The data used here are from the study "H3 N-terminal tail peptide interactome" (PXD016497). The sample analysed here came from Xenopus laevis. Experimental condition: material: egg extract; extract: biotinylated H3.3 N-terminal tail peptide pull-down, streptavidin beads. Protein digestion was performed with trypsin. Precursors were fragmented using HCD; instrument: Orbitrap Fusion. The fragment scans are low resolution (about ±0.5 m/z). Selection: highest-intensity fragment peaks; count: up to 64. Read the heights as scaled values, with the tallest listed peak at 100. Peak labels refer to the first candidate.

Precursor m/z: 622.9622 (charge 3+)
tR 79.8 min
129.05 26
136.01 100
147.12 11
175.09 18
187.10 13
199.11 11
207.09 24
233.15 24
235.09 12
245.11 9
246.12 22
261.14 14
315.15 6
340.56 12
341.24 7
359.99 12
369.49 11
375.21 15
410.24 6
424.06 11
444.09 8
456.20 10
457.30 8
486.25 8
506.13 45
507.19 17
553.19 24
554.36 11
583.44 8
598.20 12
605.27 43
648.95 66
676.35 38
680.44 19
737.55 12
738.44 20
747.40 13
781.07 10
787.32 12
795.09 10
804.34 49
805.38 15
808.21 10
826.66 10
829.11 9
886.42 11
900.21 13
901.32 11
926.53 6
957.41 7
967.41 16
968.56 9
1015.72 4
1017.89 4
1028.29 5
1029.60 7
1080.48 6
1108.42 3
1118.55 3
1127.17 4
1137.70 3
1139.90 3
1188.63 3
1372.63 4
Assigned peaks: 136.01 immonium Y, 804.34 y8, 506.13 y4, 605.27 y5, 676.35 y6, 207.09 a2, 246.12 y2, 175.09 y1, 507.19 y4 M+1, 967.41 y9, 805.38 y8 M+1, 375.21 y3, 747.40 y7, 235.09 b2, 787.32 b6, 968.56 y9 M+1, 315.15 b3-17, 1080.48 y10, 1372.63 y12
Top hit: YAPYYELYGAAVMEAR, 99%
Modified residues: none | Elemental formula: C87H123N19O25S | Monoisotopic mass: 1865.8658 Da | Precursor mass error: -0.6 ppm | Intensity explained: 48% | Cleavages seen: 12 of 15 | Observed mass: 1865.865 Da | Order not shown by the fragments: Y1-A2, P3-Y4, Y5-E6